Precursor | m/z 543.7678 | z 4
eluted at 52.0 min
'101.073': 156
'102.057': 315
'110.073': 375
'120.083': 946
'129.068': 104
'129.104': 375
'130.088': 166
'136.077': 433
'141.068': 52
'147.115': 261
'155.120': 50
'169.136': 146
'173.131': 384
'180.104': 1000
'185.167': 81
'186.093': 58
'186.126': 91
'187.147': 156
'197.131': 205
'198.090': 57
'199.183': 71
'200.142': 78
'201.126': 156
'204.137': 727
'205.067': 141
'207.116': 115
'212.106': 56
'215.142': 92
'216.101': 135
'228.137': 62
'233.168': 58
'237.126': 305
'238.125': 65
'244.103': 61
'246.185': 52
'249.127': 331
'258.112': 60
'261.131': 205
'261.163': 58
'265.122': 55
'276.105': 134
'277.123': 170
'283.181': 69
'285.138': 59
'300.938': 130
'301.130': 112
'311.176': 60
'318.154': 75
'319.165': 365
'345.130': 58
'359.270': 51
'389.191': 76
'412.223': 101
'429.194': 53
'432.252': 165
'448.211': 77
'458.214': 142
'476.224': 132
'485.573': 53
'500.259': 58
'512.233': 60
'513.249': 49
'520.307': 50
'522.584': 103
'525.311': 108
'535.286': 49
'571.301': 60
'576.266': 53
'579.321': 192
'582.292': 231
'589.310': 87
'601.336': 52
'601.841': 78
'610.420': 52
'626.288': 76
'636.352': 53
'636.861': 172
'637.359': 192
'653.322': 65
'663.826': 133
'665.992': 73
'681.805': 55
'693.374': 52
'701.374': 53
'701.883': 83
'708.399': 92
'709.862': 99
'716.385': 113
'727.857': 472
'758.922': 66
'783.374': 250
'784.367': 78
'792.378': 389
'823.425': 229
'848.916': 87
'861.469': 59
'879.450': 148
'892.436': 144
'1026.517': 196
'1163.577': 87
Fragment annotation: 147.12: y1 +K | 204.14: y2 +G | 319.17: y3 +D | 432.25: y4 +I | 579.32: y5 +F | 716.39: y6 +H | 879.45: y7 +Y | 1026.52: y8 +F | 1163.58: y9 +H | 582.29: y9²⁺ | 663.83: y10²⁺ +Y | 727.86: y12²⁺ +GA | 485.57: y12³⁺ | 792.38: y13²⁺ +E | 848.92: y14²⁺ +I | 892.44: y15²⁺ +S | 261.13: b2 +LM(+15.99) | 318.15: b3 +G | 389.19: b4 +A | 476.22: b5 +S | 589.31: b6 +I | 129.10: y1-H2O | 130.09: y1-NH3 | 186.13: y2-H2O | 783.37: y13-H2O²⁺ | 197.13: b2-CH4SO | 412.22: b5-CH4SO | 458.21: b5-H2O | 525.31: b6-CH4SO | 571.30: b6-H2O | 101.07: int GA-CO | 129.07: int GA | 173.13: int SI-CO | 198.09: int GAS-H2O | 201.13: int SI | 205.07: int M(+15.99)G | 216.10: int GAS | 233.17: int FI-CO | 258.11: int EGA | 261.16: int FI | 276.11: int M(+15.99)GA | 285.14: int HF | 429.19: int GAYH | 513.25: int HFID | 102.06: E immonium | 110.07: H immonium | 120.08: F immonium | 136.08: Y immonium
Call: LM(+15.99)GASIEGAYHFYHFIDGK (0.99)
Elemental formula: C101H142N24O28S
Monoisotopic mass: 2171.0146 Da
Share of listed intensity explained: 63%
Bonds covered: 16 of 18
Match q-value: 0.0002
Order taken from the database: L1-M2, G8-A9

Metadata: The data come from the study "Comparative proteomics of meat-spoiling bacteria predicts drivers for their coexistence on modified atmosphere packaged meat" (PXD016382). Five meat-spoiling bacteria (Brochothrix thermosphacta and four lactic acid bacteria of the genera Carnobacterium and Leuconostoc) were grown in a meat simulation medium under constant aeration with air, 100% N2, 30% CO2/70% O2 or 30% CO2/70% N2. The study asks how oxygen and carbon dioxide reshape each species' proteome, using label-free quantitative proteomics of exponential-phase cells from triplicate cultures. Sample conditions: material: bacterial cells; medium: meat simulation medium; time: exponential growth phase. Digestion was done with trypsin. For these measurements the instrument was Q Exactive HF-X and fragmentation was done by HCD.